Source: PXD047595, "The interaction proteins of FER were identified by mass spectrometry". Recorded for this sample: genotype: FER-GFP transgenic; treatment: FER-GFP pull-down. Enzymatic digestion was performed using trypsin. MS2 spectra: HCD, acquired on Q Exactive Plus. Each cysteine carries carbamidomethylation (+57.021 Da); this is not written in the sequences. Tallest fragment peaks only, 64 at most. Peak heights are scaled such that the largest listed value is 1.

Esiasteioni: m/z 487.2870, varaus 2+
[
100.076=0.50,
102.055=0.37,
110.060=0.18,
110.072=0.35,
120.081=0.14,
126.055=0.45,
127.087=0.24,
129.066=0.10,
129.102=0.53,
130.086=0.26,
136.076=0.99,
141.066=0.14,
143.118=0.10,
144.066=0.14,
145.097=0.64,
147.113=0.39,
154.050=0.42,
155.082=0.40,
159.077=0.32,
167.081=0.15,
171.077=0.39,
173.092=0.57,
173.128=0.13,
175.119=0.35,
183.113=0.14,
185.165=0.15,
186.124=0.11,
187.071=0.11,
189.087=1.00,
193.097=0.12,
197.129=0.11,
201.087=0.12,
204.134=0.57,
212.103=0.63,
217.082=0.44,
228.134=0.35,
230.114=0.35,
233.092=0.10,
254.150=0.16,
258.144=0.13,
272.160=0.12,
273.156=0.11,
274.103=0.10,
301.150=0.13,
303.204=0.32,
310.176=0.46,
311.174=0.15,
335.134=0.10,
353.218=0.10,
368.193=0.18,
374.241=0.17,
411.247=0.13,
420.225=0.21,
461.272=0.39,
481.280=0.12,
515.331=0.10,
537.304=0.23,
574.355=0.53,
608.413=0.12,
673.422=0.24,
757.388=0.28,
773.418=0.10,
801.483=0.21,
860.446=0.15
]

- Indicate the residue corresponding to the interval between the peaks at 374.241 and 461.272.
  With a residue mass of 87.032, serine (S) matches the gap of 87.031.

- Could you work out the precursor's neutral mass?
  Taking the proton mass 1.00728 off the m/z and then multiplying by 2 gives 972.559 Da.

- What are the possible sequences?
  ATGAVLSAVGK
Posterior probability: 0.99

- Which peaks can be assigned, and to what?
  145.097 [a2], 212.103 [b3-H2O], 173.092 [b2], 204.134 [y2], 574.355 [y6], 129.102 [y1-H2O], 155.082 [b2-H2O], 461.272 [y5], 147.113 [y1], 228.134 [GAV internal], 230.114 [b3], 303.204 [y3], 130.086 [y1-NH3], 673.422 [y7], 801.483 [y9], 374.241 [y4], 254.150 [LSA-H2O internal], 301.150 [b4], 258.144 [SAV internal], 272.160 [LSA internal], 273.156 [a4], 186.124 [y2-H2O]

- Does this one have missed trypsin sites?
  No.

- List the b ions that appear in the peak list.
  b2, b3 and b4.